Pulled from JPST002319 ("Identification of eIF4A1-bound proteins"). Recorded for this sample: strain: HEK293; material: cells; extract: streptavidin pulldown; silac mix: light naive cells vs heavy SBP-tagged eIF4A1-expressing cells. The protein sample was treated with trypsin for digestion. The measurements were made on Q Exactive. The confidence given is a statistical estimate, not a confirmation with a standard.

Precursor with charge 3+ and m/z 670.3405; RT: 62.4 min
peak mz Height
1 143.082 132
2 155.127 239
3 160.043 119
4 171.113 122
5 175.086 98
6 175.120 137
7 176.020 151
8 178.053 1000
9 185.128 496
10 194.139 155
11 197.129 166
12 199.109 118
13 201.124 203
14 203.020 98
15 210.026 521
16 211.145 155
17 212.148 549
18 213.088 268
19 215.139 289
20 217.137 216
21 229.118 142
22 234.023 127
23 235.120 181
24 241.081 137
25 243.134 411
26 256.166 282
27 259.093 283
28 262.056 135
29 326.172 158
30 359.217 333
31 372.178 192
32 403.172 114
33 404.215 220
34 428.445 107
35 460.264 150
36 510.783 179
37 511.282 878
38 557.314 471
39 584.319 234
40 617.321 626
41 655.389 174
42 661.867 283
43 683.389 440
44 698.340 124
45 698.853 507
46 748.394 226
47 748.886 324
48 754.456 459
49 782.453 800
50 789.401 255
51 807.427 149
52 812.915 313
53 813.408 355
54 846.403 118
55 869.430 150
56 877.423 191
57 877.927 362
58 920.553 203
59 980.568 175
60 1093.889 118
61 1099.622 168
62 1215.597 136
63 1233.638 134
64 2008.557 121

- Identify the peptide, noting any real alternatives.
  AALEEVYPDLTPEETR(+10)R(+10), firm

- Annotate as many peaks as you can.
  185.13 y1 +R(+10) | 807.43 y6 | 404.22 y6^2 | 511.28 y8^2 +LT | 1233.64 y10 +PD | 617.32 y10^2 | 698.85 y11^2 +Y | 748.39 y12^2 +V | 812.92 y13^2 +E | 877.42 y14^2 +E | 143.08 b2 +AA | 256.17 b3 +L | 326.17 internal-PDL | 372.18 internal-LEE | 877.93 y14^2 M+1